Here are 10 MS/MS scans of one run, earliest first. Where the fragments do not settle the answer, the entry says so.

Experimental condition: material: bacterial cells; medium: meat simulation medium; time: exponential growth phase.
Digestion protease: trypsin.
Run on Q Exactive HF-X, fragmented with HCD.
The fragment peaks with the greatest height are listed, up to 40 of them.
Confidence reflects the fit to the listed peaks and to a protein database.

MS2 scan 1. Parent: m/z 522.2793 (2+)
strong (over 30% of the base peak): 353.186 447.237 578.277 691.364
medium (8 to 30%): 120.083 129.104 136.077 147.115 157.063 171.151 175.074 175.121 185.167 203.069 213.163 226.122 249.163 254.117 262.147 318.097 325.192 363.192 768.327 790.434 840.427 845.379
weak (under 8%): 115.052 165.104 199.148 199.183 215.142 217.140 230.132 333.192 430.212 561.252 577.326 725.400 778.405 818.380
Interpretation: D[Dehydrated]GVVIMNASR
How sure: 85%
Precursor mass error: +20.2 ppm | Intensity explained: 63% | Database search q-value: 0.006
Annotated peaks:
y1: 175.121
y3: 333.192
y4: 447.237
y5: 578.277
y6: 691.364
y7: 790.434
b3: 254.117
b4: 353.186
y4-NH3: 430.212
y5-NH3: 561.252
a3: 226.122
a4: 325.192
internal VV-CO: 171.151
internal VI-CO: 185.167
internal VV: 199.148
internal VI: 213.163

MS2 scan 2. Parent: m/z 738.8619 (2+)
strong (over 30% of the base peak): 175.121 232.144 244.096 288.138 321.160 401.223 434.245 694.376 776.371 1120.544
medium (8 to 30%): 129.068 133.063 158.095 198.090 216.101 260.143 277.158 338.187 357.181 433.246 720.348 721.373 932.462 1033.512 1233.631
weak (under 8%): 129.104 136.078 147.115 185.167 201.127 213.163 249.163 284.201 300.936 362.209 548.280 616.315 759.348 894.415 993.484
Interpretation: N[Deamidated]QISTGVPMDANTK
How sure: 80%
Could also be: NQ[Deamidated]ISTGVPMDANTK (20%)
Protein's organism: Leuconostoc gelidum
Annotated peaks under the best match:
y1: 147.115
y3: 362.209
y4: 433.246
y5: 548.280
y7: 776.371
y9: 932.462
y10: 1033.512
y11: 1120.544
y12: 1233.631
b2: 244.096
b3: 357.181
y1-H2O: 129.104
y7-NH3: 759.348
a2: 216.101

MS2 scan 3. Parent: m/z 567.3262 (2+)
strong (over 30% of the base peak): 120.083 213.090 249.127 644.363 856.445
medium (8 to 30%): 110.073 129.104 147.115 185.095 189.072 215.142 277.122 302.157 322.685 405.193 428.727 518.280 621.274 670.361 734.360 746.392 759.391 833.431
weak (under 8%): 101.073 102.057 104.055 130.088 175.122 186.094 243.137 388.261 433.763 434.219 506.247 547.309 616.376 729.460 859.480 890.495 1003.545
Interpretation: N[Ammonia-loss]GIHIIDLQK
How sure: 70%
Annotated peaks:
y1: 147.115
y3: 388.261
y5: 616.376
y6: 729.460
y7²⁺: 433.763
b4: 405.193
b5: 518.280
b7: 746.392
b8: 859.480
y1-H2O: 129.104
y1-NH3: 130.088
imm(Q): 101.073
imm(H): 110.073

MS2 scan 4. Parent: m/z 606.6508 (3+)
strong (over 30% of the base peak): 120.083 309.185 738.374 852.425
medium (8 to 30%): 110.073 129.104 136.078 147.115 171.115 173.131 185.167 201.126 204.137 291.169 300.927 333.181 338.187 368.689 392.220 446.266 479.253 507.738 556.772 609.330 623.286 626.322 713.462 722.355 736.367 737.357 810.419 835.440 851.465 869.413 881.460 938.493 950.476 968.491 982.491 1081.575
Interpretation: LGEEAHVVLDQFSTSGK at M+1
How sure: 99%
Intensity explained: 45% | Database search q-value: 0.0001 | Protein's organism: Leuconostoc gasicomitatum
Annotated peaks:
y1: 147.115
y2: 204.137
y3: 291.169
y4: 392.220
y5: 479.253
y6: 626.322
y8: 869.413
y9: 982.491
y10: 1081.575
y16²⁺: 852.425
b2: 171.115
b7: 736.367
b7²⁺: 368.689
b8: 835.440
y1-H2O: 129.104
y7-NH3: 737.357
imm(H): 110.073
imm(F): 120.083

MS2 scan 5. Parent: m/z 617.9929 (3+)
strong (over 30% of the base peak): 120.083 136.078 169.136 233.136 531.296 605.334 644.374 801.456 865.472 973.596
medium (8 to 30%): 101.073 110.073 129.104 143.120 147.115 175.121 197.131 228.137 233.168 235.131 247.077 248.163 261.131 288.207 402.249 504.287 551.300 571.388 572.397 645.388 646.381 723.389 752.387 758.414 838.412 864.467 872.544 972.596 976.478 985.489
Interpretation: IVHPGM[Oxidation]TLFDTATQFR at M+2
How sure: 70%
Could also be: IVHP[Oxidation]GMTLFDTATQFR at M+2 (15%)
Annotated peaks under the best match:
y1: 175.121
y4: 551.300
y6: 723.389
y7: 838.412
y8: 985.489
b7: 752.387
b8: 865.472
imm(Q): 101.073
imm(H): 110.073
imm(F): 120.083

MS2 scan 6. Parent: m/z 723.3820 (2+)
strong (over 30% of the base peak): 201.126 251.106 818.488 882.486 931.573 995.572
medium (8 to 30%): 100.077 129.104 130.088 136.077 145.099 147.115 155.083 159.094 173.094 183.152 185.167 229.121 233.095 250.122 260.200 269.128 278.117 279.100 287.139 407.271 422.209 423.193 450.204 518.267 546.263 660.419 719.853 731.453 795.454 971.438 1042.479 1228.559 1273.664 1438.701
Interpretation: ATNYLSAGM[Oxidation]IFLK at M+1
How sure: 70%
Annotated peaks:
y1: 147.115
y2: 260.200
y3: 407.271
y7: 795.454
y8: 882.486
y9: 995.572
b2: 173.094
b3: 287.139
b4: 450.204
y1-H2O: 129.104
y1-NH3: 130.088
y6-CH4SO: 660.419
y7-CH4SO: 731.453
y8-CH4SO: 818.488
y9-CH4SO: 931.573
b2-H2O: 155.083
b3-H2O: 269.128
b5-NH3: 546.263
a2: 145.099
a4: 422.209
internal LS: 201.126
internal NY-CO: 250.122
internal NY: 278.117
imm(Y): 136.077

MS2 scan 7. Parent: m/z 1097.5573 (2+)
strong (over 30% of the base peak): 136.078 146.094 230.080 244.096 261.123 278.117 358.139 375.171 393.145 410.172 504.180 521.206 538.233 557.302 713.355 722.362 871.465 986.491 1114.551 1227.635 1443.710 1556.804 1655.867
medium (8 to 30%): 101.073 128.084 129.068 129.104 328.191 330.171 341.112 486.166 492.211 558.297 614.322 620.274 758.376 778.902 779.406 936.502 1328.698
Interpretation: KADLESNIDQLTDLVYNDQ
How sure: 80%
Could also be: KADLESNIDQLTDLVYDNQ (10%)
Annotated peaks under the best match:
b5: 557.302
b7: 758.376
b8: 871.465
b9: 986.491
b10: 1114.551
b11: 1227.635
b11²⁺: 614.322
b12: 1328.698
b13: 1443.710
b13²⁺: 722.362
b14: 1556.804
b14²⁺: 778.902
b15: 1655.867
y1-H2O: 129.068
y2-H2O: 244.096
y3-H2O: 358.139
y4-H2O: 521.206
y5-H2O: 620.274
b13-H2O²⁺: 713.355
internal ND: 230.080
internal YN: 278.117
internal DLV: 328.191
internal LES: 330.171
internal YND: 393.145
imm(Q): 101.073
imm(Y): 136.078
b14²⁺+i: 779.406

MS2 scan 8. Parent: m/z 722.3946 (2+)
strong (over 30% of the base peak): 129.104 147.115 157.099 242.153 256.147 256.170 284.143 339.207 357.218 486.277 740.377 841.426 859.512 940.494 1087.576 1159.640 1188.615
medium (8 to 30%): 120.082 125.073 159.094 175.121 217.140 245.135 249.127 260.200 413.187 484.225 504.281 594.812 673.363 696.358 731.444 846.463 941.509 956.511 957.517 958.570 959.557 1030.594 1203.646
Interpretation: [Carbamyl]-LVTFVTGEEHIR
How sure: 90%
Precursor mass error: +15.8 ppm | Intensity explained: 53% | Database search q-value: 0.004
Annotated peaks:
y1: 175.121
y6: 740.377
y7: 841.426
y8: 940.494
y9: 1087.576
y10: 1188.615
y10²⁺: 594.812
b1: 157.099
b2: 256.170
b3: 357.218
b3-H2O: 339.207
b4-H2O: 486.277
a1: 129.104
internal TF: 249.127
imm(F): 120.082

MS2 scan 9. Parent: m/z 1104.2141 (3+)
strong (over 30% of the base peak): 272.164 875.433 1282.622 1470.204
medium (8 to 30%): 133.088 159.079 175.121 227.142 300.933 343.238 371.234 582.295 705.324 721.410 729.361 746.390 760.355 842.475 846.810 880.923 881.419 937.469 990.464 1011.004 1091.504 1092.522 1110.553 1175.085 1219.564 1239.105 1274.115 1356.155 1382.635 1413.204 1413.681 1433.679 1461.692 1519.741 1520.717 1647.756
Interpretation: SALVNNFSQEAQFLIQHYQTDGISEENAR at M+1
How sure: 99%
Intensity explained: 78% | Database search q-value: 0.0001 | Protein's organism: Leuconostoc gasicomitatum
Annotated peaks:
y1: 175.121
y6: 705.324
y8: 875.433
y9: 990.464
y10: 1091.504
y11: 1219.564
y12: 1382.635
y13²⁺: 760.355
y14: 1647.756
y15²⁺: 880.923
y16²⁺: 937.469
y17²⁺: 1011.004
y19²⁺: 1110.553
y20²⁺: 1175.085
y21²⁺: 1239.105
y22²⁺: 1282.622
y23²⁺: 1356.155
y25²⁺: 1470.204
y26²⁺: 1519.741
b2: 159.079
b3: 272.164
b4: 371.234
b7: 746.390
y22-NH3²⁺: 1274.115
y25-NH3²⁺: 1461.692
b6-NH3: 582.295
b7-NH3: 729.361
a4: 343.238
y15²⁺+i: 881.419

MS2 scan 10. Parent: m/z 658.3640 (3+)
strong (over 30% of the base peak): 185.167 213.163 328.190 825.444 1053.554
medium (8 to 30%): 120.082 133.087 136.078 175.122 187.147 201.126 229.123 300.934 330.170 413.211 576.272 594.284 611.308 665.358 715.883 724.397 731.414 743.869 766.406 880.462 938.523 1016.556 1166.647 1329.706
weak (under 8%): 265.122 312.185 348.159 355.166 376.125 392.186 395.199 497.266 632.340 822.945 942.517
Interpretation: LVDLTTYLDITLNNAHR at M+1
How sure: 99%
Intensity explained: 77% | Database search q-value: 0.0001
Annotated peaks:
y1: 175.122
y2: 312.185
y4: 497.266
y5: 611.308
y6: 724.397
y7: 825.444
y8: 938.523
y9: 1053.554
y10: 1166.647
y11: 1329.706
y11²⁺: 665.358
y12²⁺: 715.883
y13²⁺: 766.406
y14²⁺: 822.945
y15²⁺: 880.462
b2: 213.163
b3: 328.190
y5-NH3: 594.284
b9-H2O: 1016.556
a2: 185.167
internal DL-CO: 201.126
internal DL: 229.123
internal TY: 265.122
internal DLT: 330.170
internal YLD: 392.186
imm(Y): 136.078